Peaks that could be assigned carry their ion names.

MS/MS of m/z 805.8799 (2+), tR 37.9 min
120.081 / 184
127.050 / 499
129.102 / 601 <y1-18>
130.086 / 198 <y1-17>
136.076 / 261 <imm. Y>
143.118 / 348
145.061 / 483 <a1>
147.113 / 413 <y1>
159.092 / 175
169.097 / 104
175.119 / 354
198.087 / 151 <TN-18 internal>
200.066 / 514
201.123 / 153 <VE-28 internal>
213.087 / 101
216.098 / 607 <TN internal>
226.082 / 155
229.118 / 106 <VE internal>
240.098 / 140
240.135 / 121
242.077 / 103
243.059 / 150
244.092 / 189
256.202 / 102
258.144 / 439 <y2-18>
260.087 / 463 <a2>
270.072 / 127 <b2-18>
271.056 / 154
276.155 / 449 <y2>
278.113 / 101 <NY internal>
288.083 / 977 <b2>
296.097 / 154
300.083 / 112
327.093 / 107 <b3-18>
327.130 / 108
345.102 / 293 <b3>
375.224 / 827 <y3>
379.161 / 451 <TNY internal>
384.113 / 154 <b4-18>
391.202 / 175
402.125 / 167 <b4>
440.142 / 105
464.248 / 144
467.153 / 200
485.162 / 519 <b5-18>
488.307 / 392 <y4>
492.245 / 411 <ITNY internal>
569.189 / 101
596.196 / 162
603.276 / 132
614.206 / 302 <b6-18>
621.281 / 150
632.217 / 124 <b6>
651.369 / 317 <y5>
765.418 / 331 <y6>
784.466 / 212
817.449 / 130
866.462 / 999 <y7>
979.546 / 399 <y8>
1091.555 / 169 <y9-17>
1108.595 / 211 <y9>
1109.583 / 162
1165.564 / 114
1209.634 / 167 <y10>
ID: [+57.0215]-DDGGTEITNYIVEK
Estimated probability: 55%
Not ruled out: DD[+57.0215]GGTEITNYIVEK, 10%; D[+57.0215]DGGTEITNYIVEK, 10%; something else, 25%
Neutral mass: 1609.745 Da

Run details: The sample was sourced from Mus musculus. Recorded for this sample: strain: C57BL/6; material: knee joint cartilage; health: osteoarthritis (anterior cruciate ligament transection). The enzyme used for digestion was trypsin. Measured on Q Exactive HF.